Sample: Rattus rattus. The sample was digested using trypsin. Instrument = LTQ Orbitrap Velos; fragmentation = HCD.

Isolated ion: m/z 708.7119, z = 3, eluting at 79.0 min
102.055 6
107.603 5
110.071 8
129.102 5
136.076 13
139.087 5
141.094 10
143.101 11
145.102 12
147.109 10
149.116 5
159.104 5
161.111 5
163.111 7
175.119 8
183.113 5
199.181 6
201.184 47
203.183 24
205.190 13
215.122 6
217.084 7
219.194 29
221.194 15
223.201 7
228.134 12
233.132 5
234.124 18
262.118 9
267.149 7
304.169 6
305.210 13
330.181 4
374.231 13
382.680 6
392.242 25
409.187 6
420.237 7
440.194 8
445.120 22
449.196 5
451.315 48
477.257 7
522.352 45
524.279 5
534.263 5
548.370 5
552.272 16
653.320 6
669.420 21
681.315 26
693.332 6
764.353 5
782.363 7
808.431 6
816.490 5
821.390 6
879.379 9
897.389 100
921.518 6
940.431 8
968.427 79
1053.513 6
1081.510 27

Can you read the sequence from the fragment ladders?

Charge 3+ and m/z 708.7119 put the neutral mass of the precursor at 2123.114 Da.

In the y series, reading runs from the C-terminus and begins at water plus a proton (19.018):
y1 451.315: +432.297 = K(+304.21)
y2 522.352: +71.037 = A
y3 669.420: +147.068 = F
y4 816.490: +147.070 = F
Beyond the last y ion, up to the whole peptide (MH+): 1307.63 = residues left unassigned

With a proton (1.007) as the starting point, the b ladder from the N-terminus reads:
b1 392.242: +391.235 = S with the terminal +304.21
b2 552.272: +160.030 = C(+57.02)
b3 681.315: +129.043 = E
b4 782.363: +101.048 = T
b5 897.389: +115.026 = D
b6 968.427: +71.038 = A
b7 1081.510: +113.083 = L/I

Across the two ladders, b 1081.510 to the complement of y 816.490: 227.13 = perhaps A + R, or L/I + N, or Q + V (order unknown)

These singly charged ions give only part of the sequence: [iTRAQ8plex]-SC[Carbamidomethyl]ETDAL<gap 227.13>FFAK[iTRAQ8plex]. L = Leu or Ile.

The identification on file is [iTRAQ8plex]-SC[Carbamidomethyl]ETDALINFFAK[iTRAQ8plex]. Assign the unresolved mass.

227.13 = IN (calculated 227.127)
Total: 2123.118 Da calculated, 2123.114 Da from the precursor.

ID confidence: 99%
Peak labels: 102.055 immonium E | 217.084 internal TD | 228.134 internal IN | 234.124 internal NF-CO | 262.118 internal NF | 305.210 intact tag | 392.242 b1 | 409.187 internal NFF | 451.315 y1 | 522.352 y2 | 524.279 a2 | 534.263 b2-H2O | 552.272 b2 | 653.320 a3 | 669.420 y3 | 681.315 b3 | 764.353 b4-H2O | 782.363 b4 | 816.490 y4 | 879.379 b5-H2O | 897.389 b5 | 940.431 a6 | 968.427 b6 | 1053.513 a7 | 1081.510 b7